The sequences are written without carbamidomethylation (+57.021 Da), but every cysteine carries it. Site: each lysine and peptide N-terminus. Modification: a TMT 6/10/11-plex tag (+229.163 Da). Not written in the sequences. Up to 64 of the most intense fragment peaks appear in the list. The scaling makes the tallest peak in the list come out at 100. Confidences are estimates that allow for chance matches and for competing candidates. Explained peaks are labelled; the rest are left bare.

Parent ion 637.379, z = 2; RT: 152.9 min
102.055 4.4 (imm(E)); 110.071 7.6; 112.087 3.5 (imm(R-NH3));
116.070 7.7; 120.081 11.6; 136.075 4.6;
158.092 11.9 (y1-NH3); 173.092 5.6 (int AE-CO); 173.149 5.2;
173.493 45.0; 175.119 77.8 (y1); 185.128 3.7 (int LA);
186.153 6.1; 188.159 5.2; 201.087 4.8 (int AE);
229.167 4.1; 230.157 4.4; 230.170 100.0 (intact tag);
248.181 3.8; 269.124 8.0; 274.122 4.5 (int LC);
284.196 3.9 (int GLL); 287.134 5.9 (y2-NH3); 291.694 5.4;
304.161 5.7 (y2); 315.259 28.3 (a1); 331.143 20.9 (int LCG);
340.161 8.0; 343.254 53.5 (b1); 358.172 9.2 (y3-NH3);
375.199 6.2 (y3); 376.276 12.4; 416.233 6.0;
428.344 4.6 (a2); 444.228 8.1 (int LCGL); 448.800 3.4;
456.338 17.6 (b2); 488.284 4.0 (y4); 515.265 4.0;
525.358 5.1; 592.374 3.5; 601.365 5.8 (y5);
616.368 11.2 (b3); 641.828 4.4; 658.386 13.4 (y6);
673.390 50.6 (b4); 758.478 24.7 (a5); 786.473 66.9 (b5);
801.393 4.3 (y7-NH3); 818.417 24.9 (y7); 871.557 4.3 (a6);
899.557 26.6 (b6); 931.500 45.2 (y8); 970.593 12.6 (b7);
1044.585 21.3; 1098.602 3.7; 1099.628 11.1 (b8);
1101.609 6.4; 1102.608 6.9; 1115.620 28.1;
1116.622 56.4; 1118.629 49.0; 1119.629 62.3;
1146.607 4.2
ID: LLCGLLAER
Posterior probability: 99%
Formula: C53[13C]4H101N14[15N]O15S | Calculated mass: 1272.7427 Da | Matched intensity: 63% | Backbone bonds with an ion: 8 of 8 | Order not fixed by the main ion series: none

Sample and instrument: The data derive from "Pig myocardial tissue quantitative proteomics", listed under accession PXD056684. Taxonomy: Sus scrofa domesticus. Recorded for this sample: strain: Large White; material: myocardial tissue. The proteins had been digested by trypsin. The instrument in this experiment was Orbitrap Fusion; ions were fragmented by HCD.